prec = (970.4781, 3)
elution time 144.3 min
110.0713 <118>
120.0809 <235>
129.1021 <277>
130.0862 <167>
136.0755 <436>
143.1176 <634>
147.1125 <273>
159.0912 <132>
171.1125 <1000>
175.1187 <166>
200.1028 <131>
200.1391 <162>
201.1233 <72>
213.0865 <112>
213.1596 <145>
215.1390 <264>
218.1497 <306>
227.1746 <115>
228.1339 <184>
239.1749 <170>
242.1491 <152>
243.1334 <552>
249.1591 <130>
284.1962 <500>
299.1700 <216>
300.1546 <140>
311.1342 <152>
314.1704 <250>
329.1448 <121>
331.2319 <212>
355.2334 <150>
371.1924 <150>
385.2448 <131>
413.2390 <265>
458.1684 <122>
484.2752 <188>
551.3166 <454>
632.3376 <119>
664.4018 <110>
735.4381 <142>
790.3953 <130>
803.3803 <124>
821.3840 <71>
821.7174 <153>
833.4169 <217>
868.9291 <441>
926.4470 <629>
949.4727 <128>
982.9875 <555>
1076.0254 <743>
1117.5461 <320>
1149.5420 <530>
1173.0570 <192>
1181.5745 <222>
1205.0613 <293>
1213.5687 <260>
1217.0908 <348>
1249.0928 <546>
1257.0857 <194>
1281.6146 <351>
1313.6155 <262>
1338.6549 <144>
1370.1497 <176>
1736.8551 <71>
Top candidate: AVIEAQM[+15.9949]WLDASWENREEAIGYLAK - 99%
PTMs: oxidation on M7
Molecular formula: C130H197N33O41S
Monoisotopic mass: 2908.4065 Da
Mass error: +2.0 ppm
Matched intensity: 83%
Bonds covered: 17 of 24
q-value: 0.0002
Order taken from the database: A1-V2, S12-E14, N15-E18, G21-Y22
Assignments:
110.0713 <118> = n/a
120.0809 <235> = n/a
129.1021 <277> = y1-H2O
130.0862 <167> = y1-NH3
136.0755 <436> = imm Y
143.1176 <634> = a2
147.1125 <273> = y1
159.0912 <132> = imm W
171.1125 <1000> = b2
175.1187 <166> = n/a
200.1028 <131> = internal AQ
200.1391 <162> = y2-H2O
201.1233 <72> = y2-NH3
213.0865 <112> = n/a
213.1596 <145> = internal VI
215.1390 <264> = internal IE-CO
218.1497 <306> = y2
227.1746 <115> = n/a
228.1339 <184> = n/a
239.1749 <170> = n/a
242.1491 <152> = internal AIG
243.1334 <552> = internal IE
249.1591 <130> = n/a
284.1962 <500> = b3
299.1700 <216> = n/a
300.1546 <140> = internal LDA
311.1342 <152> = internal EAQ-H2O
314.1704 <250> = internal IEA
329.1448 <121> = internal EAQ
331.2319 <212> = y3
355.2334 <150> = n/a
371.1924 <150> = internal EAIG
385.2448 <131> = a4
413.2390 <265> = b4
458.1684 <122> = n/a
484.2752 <188> = b5
551.3166 <454> = y5
632.3376 <119> = y11++
664.4018 <110> = y6
735.4381 <142> = y7
790.3953 <130> = n/a
803.3803 <124> = n/a
821.3840 <71> = n/a
821.7174 <153> = n/a
833.4169 <217> = y14++
868.9291 <441> = y15++
926.4470 <629> = y16++
949.4727 <128> = n/a
982.9875 <555> = y17++
1076.0254 <743> = y18++
1117.5461 <320> = y19-CH4SO++
1149.5420 <530> = y19++
1173.0570 <192> = n/a
1181.5745 <222> = y20-CH4SO++
1205.0613 <293> = y20-NH3++
1213.5687 <260> = y20++
1217.0908 <348> = y21-CH4SO++
1249.0928 <546> = y21++
1257.0857 <194> = n/a
1281.6146 <351> = y22-CH4SO++
1313.6155 <262> = y22++
1338.6549 <144> = n/a
1370.1497 <176> = y23++
1736.8551 <71> = y15

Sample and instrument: Sample conditions: organism: microbial mat metagenome (Epsilon- and Gammaproteobacteria); material: filamentous microbial biofilm; setting: shallow-water marine gas vent, about 3 m depth; extract: total protein, Laemmli buffer and urea, in-gel trypsin digest; method: label-free nanoLC-MS/MS, C18, Q Exactive HF, data-dependent acquisition. The protease here was trypsin.